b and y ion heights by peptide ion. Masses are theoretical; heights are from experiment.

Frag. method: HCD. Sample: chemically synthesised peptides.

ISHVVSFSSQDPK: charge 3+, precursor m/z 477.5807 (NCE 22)
{244.166, 100} <y2>
{661.315, 95} <y6>
{574.283, 58} <y5>
{623.351, 30} <b6>
{487.251, 20} <y4>
{331.161, 16} <y6^2>
{536.319, 16} <b5>
{770.420, 16} <b7>
{404.695, 15} <y7^2>
{437.251, 14} <b4>
{808.384, 13} <y7>
{312.179, 7} <b6^2>
{338.182, 7} <b3>
{594.288, 7} <b11^2>
{659.325, 7} <y12^2>
{147.113, 6} <y1>
{201.123, 6} <b2>
{385.713, 6} <b7^2>
{429.229, 5} <b8^2>
{857.452, 5} <b8>
{895.416, 5} <y8>
{472.745, 4} <b9^2>

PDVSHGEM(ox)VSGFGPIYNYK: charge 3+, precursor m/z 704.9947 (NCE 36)
{435.177, 100} <b8^2>
{587.282, 79} <y4>
{361.659, 77} <b7^2>
{213.087, 56} <b2>
{854.441, 51} <y7>
{424.219, 47} <y3>
{310.176, 44} <y2>
{869.346, 38} <b8>
{722.310, 36} <b7>
{797.419, 34} <y6>
{147.113, 29} <y1>
{700.366, 26} <y5>
{399.213, 22} <y6^2>
{1058.531, 22} <y9>
{536.246, 18} <b5>
{593.268, 16} <b6>
{1145.563, 15} <y10>
{297.138, 13} <b6^2>
{556.737, 13} <b11^2>
{312.155, 11} <b3>
{968.414, 11} <b9>
{1112.468, 11} <b11>
{1001.509, 10} <y8>
{268.627, 6} <b5^2>
{1316.558, 4} <b13>
{427.724, 3} <y7^2>
{901.414, 3} <y16^2>
{1244.631, 3} <y11>

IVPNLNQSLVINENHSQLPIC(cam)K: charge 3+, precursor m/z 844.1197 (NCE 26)
{1159.600, 100} <y20^2>
{843.452, 44} <b15^2>
{997.510, 33} <y17^2>
{517.280, 22} <y4>
{876.459, 22} <y15^2>
{1054.052, 22} <y18^2>
{213.160, 19} <b2>
{940.488, 15} <y16^2>
{307.143, 11} <y2>
{776.401, 11} <y13^2>
{1111.073, 11} <y19^2>
{670.325, 7} <y11^2>
{726.867, 7} <y12^2>
{832.943, 7} <y14^2>
{147.113, 4} <y1>
{845.455, 4} <y7>
{866.473, 4} <b8>
{1096.557, 4} <y9>
{1339.642, 4} <y11>
{1452.726, 4} <y12>

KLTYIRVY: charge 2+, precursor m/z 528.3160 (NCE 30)
{814.446, 100} <y6>
{927.530, 50} <y7>
{713.398, 21} <y5>
{242.186, 13} <b2>
{550.335, 8} <y4>
{388.245, 4} <b6^2>
{343.234, 3} <b3>
{437.251, 3} <y3>
{437.779, 3} <b7^2>
{182.081, 2} <y1>
{506.297, 2} <b4>

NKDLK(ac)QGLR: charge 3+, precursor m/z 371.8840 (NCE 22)
{473.283, 100} <y4>
{345.224, 73} <y3>
{471.256, 25} <b4>
{321.184, 19} <b5^2>
{500.301, 19} <y8^2>
{641.362, 15} <b5>
{322.198, 11} <y5^2>
{358.172, 10} <b3>
{175.119, 9} <y1>
{288.203, 7} <y2>
{243.145, 6} <b2>
{237.145, 5} <y4^2>
{385.214, 3} <b6^2>
{470.267, 3} <b8^2>
{643.389, 2} <y5>
{756.473, 1} <y6>

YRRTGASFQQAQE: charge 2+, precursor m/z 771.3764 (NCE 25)
{697.850, 100} <b12^2>
{633.821, 38} <b11^2>
{276.119, 18} <y2>
{534.273, 18} <b9^2>
{1222.581, 14} <y11>
{347.156, 13} <y3>
{598.302, 13} <b10^2>
{689.845, 12} <y12^2>
{475.215, 10} <y4>
{476.273, 10} <b3>
{320.172, 6} <b2>